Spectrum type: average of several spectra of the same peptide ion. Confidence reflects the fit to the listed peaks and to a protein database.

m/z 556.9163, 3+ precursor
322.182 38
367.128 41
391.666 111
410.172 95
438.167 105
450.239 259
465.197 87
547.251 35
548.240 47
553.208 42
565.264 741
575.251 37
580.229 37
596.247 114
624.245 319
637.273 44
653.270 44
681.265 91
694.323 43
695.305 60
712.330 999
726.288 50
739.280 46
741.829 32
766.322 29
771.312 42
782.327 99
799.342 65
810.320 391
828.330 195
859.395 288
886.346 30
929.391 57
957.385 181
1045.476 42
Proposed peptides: {"ADNHWWFFDQFR": 0.99}
Modified residues: none
Molecular formula: C81H97N21O19
Matched intensity: 83%
Labelled peaks:
- y2, 322.182
- internal-DNH, 367.128
- a4, 410.172
- b4, 438.167
- y3, 450.239
- y4-H2O, 547.251
- y4-NH3, 548.240
- internal-DNHW, 553.208
- y4, 565.264
- a5, 596.247
- b5, 624.245
- y5-H2O, 694.323
- y5-NH3, 695.305
- y5, 712.330
- y10^2, 741.829
- a6, 782.327
- y11^2, 799.342
- b6, 810.320
- y6, 859.395
- a7, 929.391
- b7, 957.385
- y7, 1045.476

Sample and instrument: The sample material stems from Zea mays. MS2 fragmentation method: CID.